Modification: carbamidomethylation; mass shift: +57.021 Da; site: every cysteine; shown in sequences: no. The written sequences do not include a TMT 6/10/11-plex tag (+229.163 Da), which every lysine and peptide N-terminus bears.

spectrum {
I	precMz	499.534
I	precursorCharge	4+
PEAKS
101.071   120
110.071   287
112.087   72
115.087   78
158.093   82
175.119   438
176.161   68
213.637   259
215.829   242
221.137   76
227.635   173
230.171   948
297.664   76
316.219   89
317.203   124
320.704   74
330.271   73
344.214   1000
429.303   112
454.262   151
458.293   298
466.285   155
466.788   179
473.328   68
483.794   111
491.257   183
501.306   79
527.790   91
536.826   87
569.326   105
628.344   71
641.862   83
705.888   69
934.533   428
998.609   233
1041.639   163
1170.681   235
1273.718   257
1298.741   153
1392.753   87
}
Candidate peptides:
1. NPQQQESLKHATR [high, 99%]
Mods: only the fixed ones; Formula: C79[13C]8H145N25[15N]2O26; Intensity explained: 48%; From protein: BAG family molecular chaperone regulator 2 (BAG2, O95816); Protein's organism: Homo sapiens; Order taken from the database: P2-Q3, S7-T12
Ion assignments:
immonium Q: 101.07
immonium H: 110.07
immonium R-NH3: 112.09
y1-NH3: 158.09
y1: 175.12
whole tag: 230.17
a1: 316.22
b1: 344.21
b3: 569.33
y7: 1041.64
y8: 1170.68
y9: 1298.74

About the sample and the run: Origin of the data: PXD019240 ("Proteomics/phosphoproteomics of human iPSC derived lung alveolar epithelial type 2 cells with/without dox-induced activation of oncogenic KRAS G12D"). Sample organism: Homo sapiens. Sample details: strain: iPSC line with NKX2-1 GFP and SFTPC tdTomato reporters; material: iPSC-derived alveolar epithelial type 2 cells; genotype: doxycycline-inducible KRAS G12D in AAVS1; extract: whole proteome; tmt mix: doxycycline vs vehicle. Proteolysis was carried out with trypsin. MS/MS acquired on Q Exactive HF-X. Peaks come from MaxQuant's processed lists, in which most multiply charged fragments are given as 1+.